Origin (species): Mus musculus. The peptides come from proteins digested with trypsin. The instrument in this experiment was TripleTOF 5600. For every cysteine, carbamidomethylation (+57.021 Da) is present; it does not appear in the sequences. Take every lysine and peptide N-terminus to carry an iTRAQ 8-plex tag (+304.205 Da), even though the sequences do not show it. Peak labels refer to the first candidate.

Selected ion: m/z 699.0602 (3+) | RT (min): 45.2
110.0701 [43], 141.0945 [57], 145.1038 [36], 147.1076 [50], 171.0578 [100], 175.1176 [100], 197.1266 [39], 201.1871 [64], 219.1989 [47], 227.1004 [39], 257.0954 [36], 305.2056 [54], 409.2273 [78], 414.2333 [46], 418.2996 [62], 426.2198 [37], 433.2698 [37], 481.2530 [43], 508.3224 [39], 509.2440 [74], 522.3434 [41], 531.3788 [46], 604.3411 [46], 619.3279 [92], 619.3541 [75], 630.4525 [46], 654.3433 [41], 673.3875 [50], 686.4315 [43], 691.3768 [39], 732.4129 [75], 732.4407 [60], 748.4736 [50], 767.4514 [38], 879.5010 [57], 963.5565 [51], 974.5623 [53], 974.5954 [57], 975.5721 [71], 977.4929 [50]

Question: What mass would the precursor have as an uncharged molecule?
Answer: 2094.159 Da, found by subtracting 1.00728 from the m/z and multiplying the difference by 3.

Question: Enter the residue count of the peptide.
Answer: Residues: 15.

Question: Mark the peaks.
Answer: 175.12 (y1 +R), 409.23 (y3 +PH), 748.47 (y6 +LII), 974.56 (y8 +PE), 619.33 (b3 +GEQ), 732.41 (b4 +L), 673.39 (y11-H2O^2+), 110.07 (Imm-H)

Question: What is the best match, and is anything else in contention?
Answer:
#1 GEQLFLEPELIIPHR [probable]
#2 LLVLYSGEDDELLRR [unlikely]

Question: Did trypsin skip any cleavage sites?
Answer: No missed sites.

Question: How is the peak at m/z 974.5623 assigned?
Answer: At m/z 974.5623: y8, corresponding to the last 8 residues (PELIIPHR), charge 1+.